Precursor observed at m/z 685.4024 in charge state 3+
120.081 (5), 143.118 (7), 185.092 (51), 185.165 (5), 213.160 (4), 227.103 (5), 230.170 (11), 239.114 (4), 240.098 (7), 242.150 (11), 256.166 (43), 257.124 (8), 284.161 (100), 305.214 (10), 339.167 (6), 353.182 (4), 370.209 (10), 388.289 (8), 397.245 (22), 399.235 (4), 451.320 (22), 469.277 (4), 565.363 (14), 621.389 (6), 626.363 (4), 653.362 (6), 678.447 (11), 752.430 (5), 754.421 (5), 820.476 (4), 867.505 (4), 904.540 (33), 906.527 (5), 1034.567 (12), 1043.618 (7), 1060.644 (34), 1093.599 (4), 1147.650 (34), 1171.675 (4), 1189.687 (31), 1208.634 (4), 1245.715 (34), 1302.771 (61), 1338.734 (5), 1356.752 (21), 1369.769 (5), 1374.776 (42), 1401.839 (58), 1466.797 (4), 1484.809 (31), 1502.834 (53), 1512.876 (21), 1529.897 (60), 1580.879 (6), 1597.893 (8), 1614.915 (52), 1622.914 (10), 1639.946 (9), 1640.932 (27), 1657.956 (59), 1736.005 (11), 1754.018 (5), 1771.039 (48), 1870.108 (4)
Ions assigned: 185.092 b2, 185.165 VL-CO internal, 213.160 VL internal, 227.103 PE internal, 242.150 LQ internal, 256.166 a3, 257.124 QQ internal, 284.161 b3, 305.214 whole tag, 370.209 LQQ internal, 397.245 b4, 399.235 LER internal, 451.320 y1, 469.277 VLQQ internal, 565.363 y2, 653.362 b6, 678.447 y3, 752.430 b7, 820.476 y11-H2O++, 904.540 y5, 1043.618 y6-NH3, 1060.644 y6, 1171.675 y7-H2O, 1189.687 y7, 1302.771 y8, 1401.839 y9, 1512.876 y10-NH3, 1529.897 y10, 1639.946 y11-H2O, 1640.932 y11-NH3, 1657.956 y11, 1754.018 y12-NH3, 1771.039 y12, 1870.108 y13
Call: (ac)-AAVLQQVLERPELNK(tmtpro)
Certainty: confident, 99%
Modified residues: acetylation on the N-terminus and a TMTpro tag on K15
Molecular formula: C85[13C]7H157N23[15N]2O27
Matched intensity: 66%
Cleavages seen: 12 of 14
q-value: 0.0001
Protein match: Nucleoprotein TPR (Tpr, F6ZDS4)

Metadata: Species: Mus musculus. Sample conditions: material: chondrocytes; extract: total protein (unenriched); fraction: 07. Protease used: trypsin. The peptides were measured on Orbitrap Fusion Lumos.